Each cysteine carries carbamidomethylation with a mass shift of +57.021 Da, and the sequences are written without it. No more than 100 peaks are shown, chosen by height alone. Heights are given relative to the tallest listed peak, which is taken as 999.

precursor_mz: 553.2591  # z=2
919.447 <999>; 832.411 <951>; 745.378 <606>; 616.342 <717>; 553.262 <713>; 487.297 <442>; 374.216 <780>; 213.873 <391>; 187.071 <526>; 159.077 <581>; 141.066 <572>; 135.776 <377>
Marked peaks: 374.216 = y3 | 487.297 = y4 | 616.342 = y5 | 745.378 = y6 | 832.411 = y7 | 919.447 = y8 | 187.071 = b2 | 159.077 = a2 | 553.262 = parent^2
Top hit: ADSSEELQAR (prob. 99%)
Mods: none
Chemical formula: C43H72N14O20
Precursor mass error: -1.0 ppm
Bonds covered: 6 of 9
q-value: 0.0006

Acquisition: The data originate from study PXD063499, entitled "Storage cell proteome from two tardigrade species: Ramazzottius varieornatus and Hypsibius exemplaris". The study's record names Ramazzottius varieornatus and Hypsibius exemplaris. The sample: material: storage cells; treatment: starved 48 h. Proteolysis: trypsin. The instrument in this experiment was Orbitrap Exploris 480; ions were fragmented by HCD.